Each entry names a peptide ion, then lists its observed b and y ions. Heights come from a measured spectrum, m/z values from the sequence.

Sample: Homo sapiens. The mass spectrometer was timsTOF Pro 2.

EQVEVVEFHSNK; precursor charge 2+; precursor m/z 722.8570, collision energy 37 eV
258.108	54	b2
261.156	24	y2
348.188	100	y3
357.177	24	b3
485.247	50	y4
486.219	99	b4
585.288	20	b5
632.315	66	y5
684.356	41	b6
761.358	62	y6
813.399	25	b7
860.426	23	y7
959.495	33	y8
1088.537	60	y9
1187.605	22	y10

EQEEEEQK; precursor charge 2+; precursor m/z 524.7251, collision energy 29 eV
275.171	91	y2
387.151	70	b3
404.214	67	y3
516.194	71	b4
533.257	100	y4
645.236	61	b5
662.299	73	y5
791.342	72	y6

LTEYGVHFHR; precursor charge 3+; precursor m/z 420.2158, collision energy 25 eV
298.656	94	y4++
344.182	81	b3
348.190	67	y5++
376.701	89	y6++
458.233	52	y7++
459.246	100	y3
522.754	87	y8++
564.266	19	b5
573.278	79	y9++
596.305	40	y4
752.395	90	y6
915.458	63	y7

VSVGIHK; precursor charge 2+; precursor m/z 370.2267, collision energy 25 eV
284.172	26	y2
343.198	49	b4
397.256	39	y3
454.277	57	y4
553.346	61	y5
640.378	100	y6

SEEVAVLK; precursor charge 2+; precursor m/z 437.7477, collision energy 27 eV
217.082	27	b2
260.197	49	y2
346.124	5	b3
359.265	40	y3
430.302	43	y4
445.193	14	b4
516.230	20	b5
529.371	20	y5
615.298	12	b6
658.413	100	y6
787.456	54	y7

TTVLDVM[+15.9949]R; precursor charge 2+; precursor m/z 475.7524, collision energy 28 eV
415.255	61	b4
421.223	94	y3
536.250	16	y4
649.334	100	y5
748.402	22	y6

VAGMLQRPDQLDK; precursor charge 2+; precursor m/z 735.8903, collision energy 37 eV
228.134	55	b3
262.140	100	y2
359.175	43	b4
375.224	59	y3
472.259	64	b5
503.282	49	y4
715.362	24	y6
756.419	11	b7
853.471	11	b8
871.463	51	y7
968.498	62	b9
999.522	49	y8
1096.557	27	b10
1112.606	34	y9
1209.641	12	b11
1300.668	11	y11
1371.705	24	y12